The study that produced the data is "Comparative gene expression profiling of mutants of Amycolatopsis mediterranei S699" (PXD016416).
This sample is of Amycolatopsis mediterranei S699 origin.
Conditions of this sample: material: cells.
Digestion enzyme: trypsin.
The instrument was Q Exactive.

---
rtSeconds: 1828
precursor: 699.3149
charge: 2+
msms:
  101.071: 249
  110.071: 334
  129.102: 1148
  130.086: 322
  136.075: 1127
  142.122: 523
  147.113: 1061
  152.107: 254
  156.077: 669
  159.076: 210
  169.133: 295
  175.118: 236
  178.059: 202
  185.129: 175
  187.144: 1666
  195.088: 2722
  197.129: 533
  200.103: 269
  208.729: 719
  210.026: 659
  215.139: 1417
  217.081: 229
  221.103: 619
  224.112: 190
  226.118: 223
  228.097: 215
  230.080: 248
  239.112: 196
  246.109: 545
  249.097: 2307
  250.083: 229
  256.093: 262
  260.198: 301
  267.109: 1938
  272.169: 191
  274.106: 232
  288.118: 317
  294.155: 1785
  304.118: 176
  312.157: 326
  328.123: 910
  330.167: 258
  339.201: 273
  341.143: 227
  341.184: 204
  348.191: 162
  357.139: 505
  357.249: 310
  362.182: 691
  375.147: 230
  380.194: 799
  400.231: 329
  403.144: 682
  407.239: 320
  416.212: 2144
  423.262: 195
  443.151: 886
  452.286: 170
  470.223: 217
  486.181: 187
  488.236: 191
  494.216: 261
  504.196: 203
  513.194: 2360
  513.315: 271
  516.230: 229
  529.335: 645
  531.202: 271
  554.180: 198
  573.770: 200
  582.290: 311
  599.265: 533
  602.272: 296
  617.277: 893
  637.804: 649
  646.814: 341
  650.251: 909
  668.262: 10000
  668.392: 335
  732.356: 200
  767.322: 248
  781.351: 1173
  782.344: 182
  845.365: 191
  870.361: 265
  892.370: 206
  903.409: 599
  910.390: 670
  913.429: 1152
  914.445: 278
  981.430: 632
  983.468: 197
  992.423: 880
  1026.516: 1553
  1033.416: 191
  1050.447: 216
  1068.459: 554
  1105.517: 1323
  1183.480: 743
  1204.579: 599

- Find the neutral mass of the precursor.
  1396.615 Da, the result of (m/z minus 1.00728) times 2.

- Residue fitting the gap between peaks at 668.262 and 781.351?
  With a residue mass of 113.084, leucine or isoleucine (L/I) matches the gap of 113.089.

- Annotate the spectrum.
  101.071 = imm. Q, 110.071 = imm. H, 156.077 = y1+, 187.144 = a2+, 197.129 = b2-H2O+, 215.139 = b2+, 288.118 = int. SAE, 312.157 = b3-H2O+, 328.123 = y3+, 330.167 = b3+, 339.201 = int. IPQ, 341.143 = int. PQD, 403.144 = int. DSAE, 443.151 = y4+, 470.223 = b5-H2O+, 488.236 = b5+, 513.194 = int. PQDGD, 554.180 = y5-NH3+, 599.265 = b6-H2O+, 617.277 = b6+, 650.251 = y6-H2O+, 668.262 = y6+, 781.351 = y7+, 892.370 = y8-H2O+, 910.390 = y8+, 981.430 = y9+, 1050.447 = y10-H2O+, 1068.459 = y10+, 1183.480 = y11+

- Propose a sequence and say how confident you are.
  LTDSAEIPQDGDH, secure
Probable second peptide in the scan: GHVIFNEGEPGDK, 2+, precursor 699.84. Ions: 147.113 = y1+, 195.088 = b2+, 294.155 = b3+, 407.239 = b4+, 416.212 = y4+, 845.365 = y8+, 1105.517 = y10+, 1204.579 = y11+